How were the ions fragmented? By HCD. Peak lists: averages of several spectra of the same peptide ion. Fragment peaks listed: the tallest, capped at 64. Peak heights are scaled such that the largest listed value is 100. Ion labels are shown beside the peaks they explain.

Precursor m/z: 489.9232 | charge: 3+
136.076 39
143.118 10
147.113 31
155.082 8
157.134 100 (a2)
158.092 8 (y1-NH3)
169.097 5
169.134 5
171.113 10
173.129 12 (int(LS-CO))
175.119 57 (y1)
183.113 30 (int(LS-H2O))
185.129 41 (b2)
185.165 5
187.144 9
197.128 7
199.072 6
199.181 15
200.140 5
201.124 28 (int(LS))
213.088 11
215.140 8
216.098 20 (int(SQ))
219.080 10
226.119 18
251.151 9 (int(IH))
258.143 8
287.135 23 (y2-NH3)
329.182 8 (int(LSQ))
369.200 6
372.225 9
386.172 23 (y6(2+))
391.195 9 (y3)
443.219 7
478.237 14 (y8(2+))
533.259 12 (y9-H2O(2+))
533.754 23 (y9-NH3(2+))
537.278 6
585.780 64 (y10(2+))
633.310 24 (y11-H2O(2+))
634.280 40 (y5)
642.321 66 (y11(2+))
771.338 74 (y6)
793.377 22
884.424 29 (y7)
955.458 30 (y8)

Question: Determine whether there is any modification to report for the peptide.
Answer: No modifications to list.

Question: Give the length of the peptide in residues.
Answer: Peptide length = 13 residues.

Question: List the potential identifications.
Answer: ALLSQAIHNESER
Estimated confidence: very high, 99%

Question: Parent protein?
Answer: PTS-dependent dihydroxyacetone kinase operon regulatory protein (dhaR, P76016), residues 362 to 374.